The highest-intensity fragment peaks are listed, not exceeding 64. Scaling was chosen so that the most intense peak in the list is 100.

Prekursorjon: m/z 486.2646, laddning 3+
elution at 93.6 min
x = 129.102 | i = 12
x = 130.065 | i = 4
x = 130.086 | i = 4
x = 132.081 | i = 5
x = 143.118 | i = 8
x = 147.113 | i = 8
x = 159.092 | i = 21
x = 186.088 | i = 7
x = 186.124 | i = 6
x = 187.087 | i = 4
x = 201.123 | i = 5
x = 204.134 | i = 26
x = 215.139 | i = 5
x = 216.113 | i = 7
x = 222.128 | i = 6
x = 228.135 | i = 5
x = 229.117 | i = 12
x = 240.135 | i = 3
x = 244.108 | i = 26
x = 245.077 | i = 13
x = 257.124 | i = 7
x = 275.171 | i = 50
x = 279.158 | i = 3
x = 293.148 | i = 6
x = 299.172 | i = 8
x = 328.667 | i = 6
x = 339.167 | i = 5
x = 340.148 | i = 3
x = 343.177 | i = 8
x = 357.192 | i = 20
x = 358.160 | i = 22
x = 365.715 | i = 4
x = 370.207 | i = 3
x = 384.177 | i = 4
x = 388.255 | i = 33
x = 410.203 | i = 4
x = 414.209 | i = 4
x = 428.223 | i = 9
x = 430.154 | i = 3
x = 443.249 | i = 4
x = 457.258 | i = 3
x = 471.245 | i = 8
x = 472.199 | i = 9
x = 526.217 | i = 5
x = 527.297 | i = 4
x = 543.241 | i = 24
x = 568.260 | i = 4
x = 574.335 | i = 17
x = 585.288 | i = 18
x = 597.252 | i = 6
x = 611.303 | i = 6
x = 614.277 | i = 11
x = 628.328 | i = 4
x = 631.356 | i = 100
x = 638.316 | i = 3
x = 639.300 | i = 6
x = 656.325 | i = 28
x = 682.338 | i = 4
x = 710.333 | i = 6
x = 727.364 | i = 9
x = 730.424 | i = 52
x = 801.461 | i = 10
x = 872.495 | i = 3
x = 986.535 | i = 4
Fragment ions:
- 147.113: y1
- 204.134: y2
- 275.171: y3
- 388.255: y4
- 574.335: y5
- 631.356: y6
- 730.424: y7
- 365.715: y7^2+
- 801.461: y8
- 872.495: y9
- 986.535: y10
- 229.117: b2
- 358.160: b3
- 471.245: b4
- 585.288: b5
- 656.325: b6
- 727.364: b7
- 129.102: y1-H2O
- 130.086: y1-NH3
- 186.124: y2-H2O
- 279.158: y5-NH3^2+
- 340.148: b3-H2O
- 568.260: b5-NH3
- 638.316: b6-H2O
- 639.300: b6-NH3
- 710.333: b7-NH3
- 201.123: a2
- 443.249: a4
- 628.328: a6
- 186.088: int NA
- 216.113: int GW-CO
- 228.135: int IN
- 244.108: int GW
- 245.077: int DE
- 257.124: int NAA
- 299.172: int INA
- 343.177: int VGW
- 357.192: int GWL
- 370.207: int INAA
- 159.092: imm. W
Candidate sequences: {"IDEINAAVGWLAGK": 0.99}
Molecular formula: C66H105N17O20
Cleavages seen: 12 of 13
Measured neutral mass: 1455.772 Da
Residues whose order the peaks leave open: I1-D2

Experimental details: The material is from Methylocystis hydrogenophila. The sample: strain: SC2; material: cells. The proteins underwent trypsin digestion. Spectra were acquired on Q Exactive.